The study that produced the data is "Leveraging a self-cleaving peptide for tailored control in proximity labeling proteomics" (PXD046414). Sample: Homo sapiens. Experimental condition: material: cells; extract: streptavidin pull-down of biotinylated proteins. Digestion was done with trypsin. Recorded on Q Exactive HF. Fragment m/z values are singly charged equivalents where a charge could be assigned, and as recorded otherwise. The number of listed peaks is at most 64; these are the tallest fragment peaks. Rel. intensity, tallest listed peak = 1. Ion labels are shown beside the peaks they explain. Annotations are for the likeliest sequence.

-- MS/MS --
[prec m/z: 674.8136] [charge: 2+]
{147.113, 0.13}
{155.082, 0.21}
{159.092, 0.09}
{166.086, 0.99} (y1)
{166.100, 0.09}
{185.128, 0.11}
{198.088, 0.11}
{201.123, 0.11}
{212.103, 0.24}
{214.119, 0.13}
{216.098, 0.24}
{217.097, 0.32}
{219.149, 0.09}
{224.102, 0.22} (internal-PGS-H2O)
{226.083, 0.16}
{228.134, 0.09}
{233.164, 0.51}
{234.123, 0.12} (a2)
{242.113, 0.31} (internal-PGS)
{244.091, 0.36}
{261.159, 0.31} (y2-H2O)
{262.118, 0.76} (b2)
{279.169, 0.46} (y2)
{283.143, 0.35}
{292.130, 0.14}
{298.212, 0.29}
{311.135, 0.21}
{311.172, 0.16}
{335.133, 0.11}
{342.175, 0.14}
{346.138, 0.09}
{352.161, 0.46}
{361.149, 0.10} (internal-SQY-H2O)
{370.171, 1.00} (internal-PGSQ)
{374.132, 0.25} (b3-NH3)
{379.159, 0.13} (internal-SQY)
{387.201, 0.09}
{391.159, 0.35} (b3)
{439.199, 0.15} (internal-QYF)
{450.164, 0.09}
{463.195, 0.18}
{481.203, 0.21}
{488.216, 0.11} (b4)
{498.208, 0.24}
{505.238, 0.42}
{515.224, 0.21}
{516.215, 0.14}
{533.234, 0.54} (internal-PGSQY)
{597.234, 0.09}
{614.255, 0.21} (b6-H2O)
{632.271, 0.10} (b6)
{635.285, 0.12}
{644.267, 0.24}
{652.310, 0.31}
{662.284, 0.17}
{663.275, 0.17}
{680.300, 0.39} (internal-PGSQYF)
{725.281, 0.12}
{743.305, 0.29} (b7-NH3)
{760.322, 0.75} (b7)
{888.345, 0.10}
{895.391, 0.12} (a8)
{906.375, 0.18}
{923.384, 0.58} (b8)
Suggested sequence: FNEPGSQYFIF (99%)
Modified residues: none; Molecular formula: C66H85N13O18; Calculated mass: 1347.6136 Da; Precursor error: -0.7 ppm; Matched intensity: 51%; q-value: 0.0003; Taxon: Homo sapiens; Neutral mass: 1347.613 Da